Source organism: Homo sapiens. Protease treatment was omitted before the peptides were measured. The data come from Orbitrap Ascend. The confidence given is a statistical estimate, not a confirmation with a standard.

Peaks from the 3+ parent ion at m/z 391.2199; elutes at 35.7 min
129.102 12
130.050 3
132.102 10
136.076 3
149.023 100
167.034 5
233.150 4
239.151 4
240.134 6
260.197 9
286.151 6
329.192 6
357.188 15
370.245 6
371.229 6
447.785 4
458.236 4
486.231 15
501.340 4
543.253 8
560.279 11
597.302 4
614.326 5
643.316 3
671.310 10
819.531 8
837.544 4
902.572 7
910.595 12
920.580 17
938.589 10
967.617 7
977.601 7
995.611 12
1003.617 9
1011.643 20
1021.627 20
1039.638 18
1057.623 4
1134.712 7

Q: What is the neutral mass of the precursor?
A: Mass (neutral) 1170.638 Da, computed as (m/z − 1.00728) × 3.

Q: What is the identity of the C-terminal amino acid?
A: It is leucine or isoleucine (L/I).

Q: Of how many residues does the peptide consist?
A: A total of 10 residues.

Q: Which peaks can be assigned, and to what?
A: y1 = 132.102, y2 = 260.197, b2 = 286.151, a3 = 329.192, b3 = 357.188, y3-H2O = 370.245, y3-NH3 = 371.229, a4 = 458.236, b4 = 486.231, y4 = 501.340, b5 = 543.253, a6 = 643.316, b6 = 671.310

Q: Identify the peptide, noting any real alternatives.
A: REAEGQLQKL
Confidence in the match: firm, 99%

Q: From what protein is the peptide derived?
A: Plectin (PLEC, Q15149), residues 869 to 878.

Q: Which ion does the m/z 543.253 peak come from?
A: The signal at m/z 543.253 is annotated b5: the first 5 residues (REAEG), charge 1+.